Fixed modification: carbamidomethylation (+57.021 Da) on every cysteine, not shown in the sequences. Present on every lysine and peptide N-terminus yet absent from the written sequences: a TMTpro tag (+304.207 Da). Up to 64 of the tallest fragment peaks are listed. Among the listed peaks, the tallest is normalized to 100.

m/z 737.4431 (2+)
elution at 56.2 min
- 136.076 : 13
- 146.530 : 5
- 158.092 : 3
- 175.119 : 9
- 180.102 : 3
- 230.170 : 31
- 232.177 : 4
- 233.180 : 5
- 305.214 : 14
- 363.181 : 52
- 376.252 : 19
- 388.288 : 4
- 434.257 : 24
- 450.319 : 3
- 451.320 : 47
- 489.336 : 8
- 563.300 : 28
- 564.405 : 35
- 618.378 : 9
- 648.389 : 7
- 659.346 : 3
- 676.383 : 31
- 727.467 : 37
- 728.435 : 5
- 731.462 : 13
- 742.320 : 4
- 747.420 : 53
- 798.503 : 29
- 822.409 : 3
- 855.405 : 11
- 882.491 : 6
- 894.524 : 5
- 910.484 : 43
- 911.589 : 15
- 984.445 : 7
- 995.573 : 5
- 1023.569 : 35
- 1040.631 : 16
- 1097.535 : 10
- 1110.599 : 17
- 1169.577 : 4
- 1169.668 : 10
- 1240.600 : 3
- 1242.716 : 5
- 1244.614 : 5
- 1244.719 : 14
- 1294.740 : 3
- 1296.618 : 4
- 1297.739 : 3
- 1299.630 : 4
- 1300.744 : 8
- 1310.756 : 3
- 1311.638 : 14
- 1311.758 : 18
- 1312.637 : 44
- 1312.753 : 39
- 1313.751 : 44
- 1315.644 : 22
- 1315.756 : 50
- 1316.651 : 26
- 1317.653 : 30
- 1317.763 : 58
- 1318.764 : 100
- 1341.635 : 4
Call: EELAYLK, probability 99%
Molecular formula: C56[13C]14H114N10[15N]4O19; Precursor mass error: -1.3 ppm; Observed mass: 1472.872 Da
Fragment ions:
| m/z | ion |
|---|---|
| 136.076 | imm(Y) |
| 305.214 | intact tag |
| 434.257 | b1 |
| 451.320 | y1 |
| 563.300 | b2 |
| 564.405 | y2 |
| 648.389 | a3 |
| 676.383 | b3 |
| 727.467 | y3 |
| 728.435 | p-18^2+ |
| 747.420 | b4 |
| 798.503 | y4 |
| 882.491 | a5 |
| 910.484 | b5 |
| 911.589 | y5 |
| 995.573 | a6 |
| 1023.569 | b6 |
| 1040.631 | y6 |

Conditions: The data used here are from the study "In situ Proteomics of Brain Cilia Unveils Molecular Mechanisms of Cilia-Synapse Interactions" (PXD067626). The biological material was derived from Mus musculus. Sample details: extract: streptavidin-enriched biotinylated proteins. Proteins were proteolysed with trypsin. Tandem mass spectra were obtained by HCD.